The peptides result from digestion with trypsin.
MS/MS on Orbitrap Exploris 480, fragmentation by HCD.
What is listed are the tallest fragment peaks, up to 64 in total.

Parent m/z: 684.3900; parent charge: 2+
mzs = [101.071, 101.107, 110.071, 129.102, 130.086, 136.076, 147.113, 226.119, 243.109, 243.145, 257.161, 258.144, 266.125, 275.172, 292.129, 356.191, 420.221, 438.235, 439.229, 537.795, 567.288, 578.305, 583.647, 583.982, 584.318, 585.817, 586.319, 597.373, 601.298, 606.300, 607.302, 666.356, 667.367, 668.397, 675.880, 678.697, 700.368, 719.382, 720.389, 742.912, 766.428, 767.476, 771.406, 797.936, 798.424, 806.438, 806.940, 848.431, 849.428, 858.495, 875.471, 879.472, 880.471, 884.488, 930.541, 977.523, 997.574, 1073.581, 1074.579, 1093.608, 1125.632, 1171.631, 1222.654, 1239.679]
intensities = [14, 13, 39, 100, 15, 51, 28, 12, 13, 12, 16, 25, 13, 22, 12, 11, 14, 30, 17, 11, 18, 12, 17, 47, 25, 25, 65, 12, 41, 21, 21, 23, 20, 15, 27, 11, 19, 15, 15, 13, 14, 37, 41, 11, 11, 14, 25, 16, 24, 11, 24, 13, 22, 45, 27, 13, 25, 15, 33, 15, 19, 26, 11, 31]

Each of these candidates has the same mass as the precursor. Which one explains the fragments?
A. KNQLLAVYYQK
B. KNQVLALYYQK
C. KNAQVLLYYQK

(A)

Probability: 0.99
Explained peaks: 147.113 is y1, 275.172 is y2, 438.235 is y3, 601.298 is y4, 700.368 is y5, 771.406 is y6, 884.488 is y7, 997.574 is y8, 1125.632 is y9, 1239.679 is y10, 243.145 is b2, 597.373 is b5, 767.476 is b7, 930.541 is b8, 1093.608 is b9, 129.102 is y1-H2O, 130.086 is y1-NH3, 257.161 is y2-H2O, 258.144 is y2-NH3, 1222.654 is y10-NH3, 226.119 is b2-NH3, 101.107 is a1, 675.880 is precursor-NH3++, 356.191 is int NQL, 101.071 is Imm-Q, 136.076 is Imm-Y
Further peaks fit a co-eluting peptide: STIHQVVNPPKELWGTSR/3 at m/z 683.70, with 420.221 is y4, 439.229 is b4, 567.288 is b5, 606.300 is y5, 666.356 is b6, 719.382 is y6, 848.431 is y7, 879.472 is b8, 1073.581 is b10